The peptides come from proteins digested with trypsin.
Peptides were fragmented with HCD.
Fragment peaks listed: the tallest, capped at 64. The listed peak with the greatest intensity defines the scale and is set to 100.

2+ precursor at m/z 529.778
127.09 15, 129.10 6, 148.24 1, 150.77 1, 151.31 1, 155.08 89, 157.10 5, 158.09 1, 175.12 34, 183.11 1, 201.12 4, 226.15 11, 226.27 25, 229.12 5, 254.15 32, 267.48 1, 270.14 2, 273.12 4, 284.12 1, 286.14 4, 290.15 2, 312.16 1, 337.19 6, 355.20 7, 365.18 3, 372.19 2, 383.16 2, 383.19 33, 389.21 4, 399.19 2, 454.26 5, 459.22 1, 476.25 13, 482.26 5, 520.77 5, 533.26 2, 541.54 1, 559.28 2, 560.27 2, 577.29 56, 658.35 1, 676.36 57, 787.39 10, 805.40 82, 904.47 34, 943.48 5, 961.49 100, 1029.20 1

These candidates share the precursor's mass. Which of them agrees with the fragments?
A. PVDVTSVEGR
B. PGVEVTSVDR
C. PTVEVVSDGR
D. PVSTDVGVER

It is B, PGVEVTSVDR.

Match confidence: near certain
Peak assignments: [(175.12, "y1 +R"), (290.15, "y2 +D"), (389.21, "y3 +V"), (476.25, "y4 +S"), (577.29, "y5 +T"), (676.36, "y6 +V"), (805.40, "y7 +E"), (904.47, "y8 +V"), (961.49, "y9 +G"), (155.08, "b2 +PG"), (254.15, "b3 +V"), (383.19, "b4 +E"), (482.26, "b5 +V"), (158.09, "y1-NH3"), (273.12, "y2-NH3"), (372.19, "y3-NH3"), (459.22, "y4-NH3"), (559.28, "y5-H2O"), (560.27, "y5-NH3"), (658.35, "y6-H2O"), (787.39, "y7-H2O"), (943.48, "y9-H2O"), (365.18, "b4-H2O"), (127.09, "a2"), (226.15, "a3"), (355.20, "a4"), (454.26, "a5"), (520.77, "p-H2O²⁺"), (129.10, "int. GV-CO"), (157.10, "int. GV"), (183.11, "int. VT-H2O"), (201.12, "int. VT"), (229.12, "int. VE"), (286.14, "int. GVE")]